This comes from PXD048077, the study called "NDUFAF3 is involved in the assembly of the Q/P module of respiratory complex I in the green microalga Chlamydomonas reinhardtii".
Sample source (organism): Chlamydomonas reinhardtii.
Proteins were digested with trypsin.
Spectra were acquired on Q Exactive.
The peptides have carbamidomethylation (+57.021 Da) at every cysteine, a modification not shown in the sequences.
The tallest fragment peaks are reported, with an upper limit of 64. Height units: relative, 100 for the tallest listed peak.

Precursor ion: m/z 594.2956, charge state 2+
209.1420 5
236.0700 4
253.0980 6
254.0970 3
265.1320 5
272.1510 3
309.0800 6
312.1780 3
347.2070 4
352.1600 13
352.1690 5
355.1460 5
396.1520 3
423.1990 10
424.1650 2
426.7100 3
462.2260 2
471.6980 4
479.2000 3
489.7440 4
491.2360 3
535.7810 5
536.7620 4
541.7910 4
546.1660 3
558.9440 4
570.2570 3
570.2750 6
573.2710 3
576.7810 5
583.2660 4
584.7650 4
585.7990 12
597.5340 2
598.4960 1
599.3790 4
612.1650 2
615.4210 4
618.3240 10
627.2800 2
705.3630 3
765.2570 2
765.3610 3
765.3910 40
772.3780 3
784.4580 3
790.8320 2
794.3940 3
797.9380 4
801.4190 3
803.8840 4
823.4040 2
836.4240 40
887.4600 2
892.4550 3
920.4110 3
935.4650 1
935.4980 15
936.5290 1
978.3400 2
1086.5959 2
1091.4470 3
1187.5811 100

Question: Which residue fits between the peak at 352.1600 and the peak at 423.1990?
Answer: Delta = 71.0390; match: alanine (A) (residue mass 71.0371).

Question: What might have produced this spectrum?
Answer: DHVAFGVDATR
Match probability: 99%

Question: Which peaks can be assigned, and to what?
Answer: 253.0980: b2; 272.1510: y5-H2O 2+; 347.2070: y3; 352.1600: b3; 423.1990: b4; 462.2260: y4; 570.2750: b5; 618.3240: y6; 627.2800: b6; 765.3910: y7; 836.4240: y8; 935.4980: y9; 1187.5811: prec